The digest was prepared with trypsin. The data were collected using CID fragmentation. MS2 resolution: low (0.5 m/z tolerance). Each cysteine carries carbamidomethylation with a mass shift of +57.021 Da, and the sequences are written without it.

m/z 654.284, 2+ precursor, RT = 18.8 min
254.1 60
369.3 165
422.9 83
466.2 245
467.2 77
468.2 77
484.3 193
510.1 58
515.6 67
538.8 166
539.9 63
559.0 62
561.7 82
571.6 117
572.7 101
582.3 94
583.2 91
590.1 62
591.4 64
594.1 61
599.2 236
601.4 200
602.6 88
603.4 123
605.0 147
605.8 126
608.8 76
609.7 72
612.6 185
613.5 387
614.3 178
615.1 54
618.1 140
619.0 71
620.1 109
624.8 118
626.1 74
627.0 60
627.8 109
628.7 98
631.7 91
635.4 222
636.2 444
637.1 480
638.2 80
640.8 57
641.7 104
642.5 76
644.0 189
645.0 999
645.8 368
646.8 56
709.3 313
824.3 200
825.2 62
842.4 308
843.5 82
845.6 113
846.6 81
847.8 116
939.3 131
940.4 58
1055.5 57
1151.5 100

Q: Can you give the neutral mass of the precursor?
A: Result 1306.553 Da; calc: (m/z − 1.00728) × 2.

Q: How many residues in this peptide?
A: It has 12 residues.

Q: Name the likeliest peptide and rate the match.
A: RPDDDAGDAYGR (confidence 0.99)

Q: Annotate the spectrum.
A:
645.0	p-H2O²⁺
709.3	y7
842.4	b8
466.2	y4 or b4-H2O
599.2	b5
824.3	y8 or b8-H2O
484.3	b4
538.8	b10²⁺
369.3	b3
939.3	y9
1151.5	y11
582.3	b5-NH3
843.5	b8+i
254.1	b2
940.4	y9+i